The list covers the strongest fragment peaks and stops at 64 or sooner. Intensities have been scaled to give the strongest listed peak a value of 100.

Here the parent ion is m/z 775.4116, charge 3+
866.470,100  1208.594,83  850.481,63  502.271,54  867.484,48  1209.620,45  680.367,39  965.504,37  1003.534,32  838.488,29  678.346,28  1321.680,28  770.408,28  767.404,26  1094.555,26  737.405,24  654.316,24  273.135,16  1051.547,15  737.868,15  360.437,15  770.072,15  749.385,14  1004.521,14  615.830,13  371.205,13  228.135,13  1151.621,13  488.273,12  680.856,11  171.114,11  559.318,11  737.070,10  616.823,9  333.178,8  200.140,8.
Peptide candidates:
* DVRPGEIVHINEN(+0.98)GITSFIGR: very high
Modified residues: deamidation on N13; Calculated monoisotopic mass: 2323.1921 Da; Mass error: +9.0 ppm; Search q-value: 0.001; Protein: Amidophosphoribosyltransferase (purF, Q86A85); Organism: Dictyostelium discoideum; Residues whose order the peaks leave open: D1-R3, P4-E6, G14-I15, T16-R21
Assignments: 680.367 y6, 850.481 y8, 965.504 y9, 1094.555 y10, 1208.594 y11, 1321.680 y12, 371.205 b3, 654.316 b6, 767.404 b7, 866.470 b8, 1003.534 b9, 502.271 b9^2+, 615.830 b11^2+, 737.868 b13^2+, 770.408 y14-18^2+, 749.385 b7-18, 171.114 internal GI, 200.140 internal IN-28, 228.135 internal IN

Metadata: Organism: Dictyostelium discoideum. The study identifies the PripA-TbcrA complex acting as a Rab GAP cascade during macropinosome maturation in Dictyostelium. Proteins bound to PripA-GFP were pulled down with anti-GFP beads, separated by SDS-PAGE, and each lane was cut into three slices for LC-MS/MS. Digested with trypsin. Spectra were recorded on Q Exactive using HCD fragmentation.